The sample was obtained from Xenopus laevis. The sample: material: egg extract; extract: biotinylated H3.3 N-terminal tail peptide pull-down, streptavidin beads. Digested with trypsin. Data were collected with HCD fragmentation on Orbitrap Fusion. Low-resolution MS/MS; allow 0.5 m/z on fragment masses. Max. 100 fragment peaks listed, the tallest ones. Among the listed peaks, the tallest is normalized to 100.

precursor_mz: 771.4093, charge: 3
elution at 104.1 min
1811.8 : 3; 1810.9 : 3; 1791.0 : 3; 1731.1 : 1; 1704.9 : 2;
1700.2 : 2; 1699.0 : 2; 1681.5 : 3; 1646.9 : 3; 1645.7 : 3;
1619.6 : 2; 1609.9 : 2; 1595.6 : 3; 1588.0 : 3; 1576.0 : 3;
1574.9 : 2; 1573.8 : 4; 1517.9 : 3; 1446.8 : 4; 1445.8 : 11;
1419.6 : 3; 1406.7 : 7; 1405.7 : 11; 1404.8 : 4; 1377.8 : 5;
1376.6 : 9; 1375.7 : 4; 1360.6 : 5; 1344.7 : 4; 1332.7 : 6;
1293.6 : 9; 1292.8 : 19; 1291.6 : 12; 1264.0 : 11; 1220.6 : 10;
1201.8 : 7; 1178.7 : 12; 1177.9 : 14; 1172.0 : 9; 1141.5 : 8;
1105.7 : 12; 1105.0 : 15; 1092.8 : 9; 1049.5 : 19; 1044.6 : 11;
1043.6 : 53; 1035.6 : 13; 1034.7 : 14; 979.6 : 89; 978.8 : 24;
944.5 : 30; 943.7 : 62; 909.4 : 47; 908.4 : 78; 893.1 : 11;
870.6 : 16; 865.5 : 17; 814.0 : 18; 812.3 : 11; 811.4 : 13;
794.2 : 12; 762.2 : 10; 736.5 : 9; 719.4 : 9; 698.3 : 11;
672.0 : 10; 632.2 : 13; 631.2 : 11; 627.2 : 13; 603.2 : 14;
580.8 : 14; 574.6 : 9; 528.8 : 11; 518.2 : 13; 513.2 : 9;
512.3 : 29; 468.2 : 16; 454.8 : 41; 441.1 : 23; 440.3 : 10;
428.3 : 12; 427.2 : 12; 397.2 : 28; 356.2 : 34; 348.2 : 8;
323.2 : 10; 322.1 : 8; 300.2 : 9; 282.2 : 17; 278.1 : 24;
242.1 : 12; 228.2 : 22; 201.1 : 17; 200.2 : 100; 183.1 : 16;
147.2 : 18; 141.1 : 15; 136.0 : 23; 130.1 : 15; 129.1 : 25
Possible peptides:
  NLQAFLTRFEALPAIDAYMK: 0.99
Mods: none; Molecular formula: C107H166N26O29S; Backbone bonds with an ion: 12 of 19; Neutral mass: 2311.206 Da
Peak labels:
ion	m/z
y1-18	129.1
imm Y	136.0
y1	147.2
a2	200.2
b2	228.2
y2	278.1
b3	356.2
b4	427.2
y3	441.1
y8^2	454.8
y4	512.3
y4 13C	513.2
y5	627.2
y7	811.4
y8	908.4
y8 13C	909.4
y16^2	943.7
b10	1220.6
b11	1291.6
b12	1404.8